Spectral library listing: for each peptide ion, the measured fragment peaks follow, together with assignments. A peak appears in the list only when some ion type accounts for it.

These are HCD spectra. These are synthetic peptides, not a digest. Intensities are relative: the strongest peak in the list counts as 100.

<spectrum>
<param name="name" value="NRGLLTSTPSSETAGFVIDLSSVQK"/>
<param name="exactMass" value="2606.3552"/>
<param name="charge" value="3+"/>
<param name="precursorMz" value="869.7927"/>
<mzs>120.080 147.112 258.142 275.168 374.235 401.163 461.270 548.302 554.341 613.300 622.307 661.390 663.838 672.833 699.352 727.869 728.359 736.871 742.419 776.414 801.389 810.408 825.446 843.468 851.420 859.927 860.426 882.942 889.497 988.566 1027.547 1084.063 1135.636 1192.656 1243.623 1263.693 1344.656 1472.728</mzs>
<intensities>13 8 8 13 10 8 33 26 19 9 9 24 26 11 20 15 11 31 20 58 11 16 12 93 10 9 13 12 100 59 21 9 26 80 14 26 8 15</intensities>
<assignment>"F immonium" "y1" "y2-17" "y2" "y3" "internal PSSE" "y4" "y5" "b5" "b12-18(2+)" "b12(2+)" "y6" "b13-18(2+)" "b13(2+)" "b14-18(2+)" "b15-18(2+)" "b15-17(2+)" "b15(2+)" "b7" "y7" "b16-18(2+)" "b16(2+)" "b8-18" "b8" "b17-17(2+)" "b17(2+)" "b17(2+) 13C" "y17(2+)" "y8" "y9" "b10" "y21(2+)" "y10" "y11" "b12" "y12" "b13" "b15"</assignment>
</spectrum>
Confidence in the match: 0.99

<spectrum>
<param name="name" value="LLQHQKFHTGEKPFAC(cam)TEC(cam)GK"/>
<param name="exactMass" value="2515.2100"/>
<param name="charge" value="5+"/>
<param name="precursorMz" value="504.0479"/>
<mzs>129.102 133.043 147.113 199.180 204.134 227.175 364.164 475.195 493.206 500.446 500.646 500.847 501.047 501.246 516.790 588.319 594.253 641.660 675.640 692.302 721.333 742.827 754.283 825.320</mzs>
<intensities>24 11 8 97 12 28 46 10 25 70 100 62 36 16 14 21 41 12 9 18 37 22 20 9</intensities>
<assignment>"y1-18" "C(cam) immonium" "y1" "a2" "y2" "b2" "y3" "y4-18" "y4" "precursor-18(5+)" "precursor-17(5+)" "precursor-17(5+) 13C" "precursor-17(5+) 13C2" "precursor-17(5+) 13C3" "b8(2+)" "b15(3+)" "y5" "b16(3+)" "y17(3+)" "y12(2+)" "y18(3+)" "y13(2+)" "y6" "y7"</assignment>
</spectrum>
Confidence in the match: 0.99

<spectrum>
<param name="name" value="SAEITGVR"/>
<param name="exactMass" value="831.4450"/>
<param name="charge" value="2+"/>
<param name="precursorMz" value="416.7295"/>
<mzs>131.082 141.066 159.076 173.092 175.119 197.128 201.087 215.139 216.632 225.123 243.134 260.124 270.108 273.173 274.187 288.119 314.178 331.209 337.695 364.206 373.210 383.193 401.203 407.726 414.246 432.256 502.254 527.330 528.318 545.340 656.373 674.383 745.420</mzs>
<intensities>69 1 69 2 12 7 6 15 10 3 6 3 3 2 3 44 2 32 1 1 5 2 3 2 1 88 1 1 1 74 13 100 5</intensities>
<assignment>"a2" "b2-18" "b2" "internal AE-28" "y1" "internal IT-18" "internal AE" "internal IT" "y4(2+)" "internal EI-18" "internal EI" "a3" "b3-18" "y5(2+)" "y2" "b3" "y3-17" "y3" "y6(2+)" "y7-18(2+)" "y7(2+)" "b4-18" "b4" "precursor-18(2+)" "y4-18" "y4" "b5" "y5-18" "y5-17" "y5" "y6-18" "y6" "y7"</assignment>
</spectrum>
Confidence in the match: 0.99